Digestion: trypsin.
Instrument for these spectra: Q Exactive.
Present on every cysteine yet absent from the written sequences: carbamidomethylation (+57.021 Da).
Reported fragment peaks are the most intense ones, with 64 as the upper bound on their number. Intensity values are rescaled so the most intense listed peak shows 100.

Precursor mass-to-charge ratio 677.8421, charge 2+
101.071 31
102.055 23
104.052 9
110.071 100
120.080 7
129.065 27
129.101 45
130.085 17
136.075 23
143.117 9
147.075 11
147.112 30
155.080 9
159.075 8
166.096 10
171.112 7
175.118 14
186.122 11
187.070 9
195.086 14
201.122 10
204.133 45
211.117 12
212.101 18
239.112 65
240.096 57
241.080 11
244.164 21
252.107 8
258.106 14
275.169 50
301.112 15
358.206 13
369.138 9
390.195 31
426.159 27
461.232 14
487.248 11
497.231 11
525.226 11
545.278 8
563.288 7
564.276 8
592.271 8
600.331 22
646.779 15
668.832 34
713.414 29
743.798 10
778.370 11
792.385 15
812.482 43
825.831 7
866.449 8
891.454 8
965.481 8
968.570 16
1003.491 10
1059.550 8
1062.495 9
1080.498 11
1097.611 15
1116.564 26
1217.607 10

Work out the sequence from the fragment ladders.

From precursor m/z 677.8421 and charge 2+, the neutral mass comes to 1353.670 Da.

The y ladder begins at 19.018 (water plus a proton) and is read from the C-terminus:
y1 147.112: +128.094 = K
y2 204.133: +57.021 = G
y3 275.169: +71.036 = A
y4 390.195: +115.026 = perhaps D
y5 461.232: +71.037 = A
y6 592.271: +131.039 = M
y8 792.385: +200.114 = a gap consistent with L/I + S, or T + V
y? 1059.550: +267.165 = an open gap
y? 1116.564: +57.014 = G
y? 1217.607: +101.043 = T
Difference between MH+ and the last y ion: 137.07 = H

Starting from a proton (1.007), the b series reads from the N-terminus:
b2 239.112: +238.105 = a gap consistent with H + T
b? 563.288: +324.176 = an open gap
b? 965.481: +402.193 = an open gap
b? 1080.498: +115.017 = perhaps D
Last b ion to whole peptide (MH+, less water): 256.17 = a gap consistent with K + Q

Together the steps give HTG[267.165 Da][200.114 Da]MA[115.017 Da]AGK, with each open stretch written as its mass.

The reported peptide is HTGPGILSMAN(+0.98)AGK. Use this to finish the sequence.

PGI accounts for the 267.165 gap (calc. 267.158).
LS accounts for the 200.114 gap (calc. 200.116).
N(+0.98) accounts for the 115.017 gap (calc. 115.027).
The whole peptide comes to 1353.671 Da, against 1353.670 measured.

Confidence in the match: 99%
Fragment matches: 147.112 = y1+ | 204.133 = y2+ | 275.169 = y3+ | 390.195 = y4+ | 461.232 = y5+ | 592.271 = y6+ | 792.385 = y8+ | 1059.550 = y11+ | 1116.564 = y12+ | 1217.607 = y13+ | 239.112 = b2+ | 563.288 = b6+ | 965.481 = b10+ | 1080.498 = b11+ | 129.101 = y1-H2O+ | 130.085 = y1-NH3+ | 186.122 = y2-H2O+ | 545.278 = b6-H2O+ | 1062.495 = b11-H2O+ | 211.117 = a2+ | 668.832 = p-H2O++ | 101.071 = internal-AG-CO | 129.065 = internal-AG | 143.117 = internal-GI-CO | 155.080 = internal-GP | 159.075 = internal-TG | 171.112 = internal-GI | 187.070 = internal-AN(+0.98) | 201.122 = internal-LS | 212.101 = internal-GPG | 258.106 = internal-AN(+0.98)A | 104.052 = immonium M | 110.071 = immonium H